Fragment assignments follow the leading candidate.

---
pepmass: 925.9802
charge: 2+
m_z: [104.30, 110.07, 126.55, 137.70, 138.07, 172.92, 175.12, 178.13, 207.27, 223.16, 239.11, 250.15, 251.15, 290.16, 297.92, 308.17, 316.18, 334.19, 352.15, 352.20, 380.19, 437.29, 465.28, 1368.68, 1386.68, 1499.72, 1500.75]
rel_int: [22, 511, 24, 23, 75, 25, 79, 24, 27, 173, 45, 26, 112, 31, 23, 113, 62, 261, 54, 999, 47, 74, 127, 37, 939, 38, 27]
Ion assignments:
175.12 → y1
1386.68 → y12
352.20 → b3
465.28 → b4
1368.68 → y12-18
334.19 → b3-18
437.29 → a4
223.16 → HI-28 internal
239.11 → TH internal
251.15 → HI internal
110.07 → immonium H
Proposed sequence: ITHIPTGIVVQC(cam)QNDR - 60%

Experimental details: Species: Cupriavidus necator H16. Sample details: strain: Re2058/pCB113 (derived from H16); material: promoter pull-down eluate from crude protein extract; medium: mineral salts medium with canola oil and urea; treatment: promoter DNA pull-down. The protease here was trypsin. Acquisition instrument: Q Exactive HF. The peak lists were processed by MaxQuant, which moves fragments of known charge to their 1+ m/z.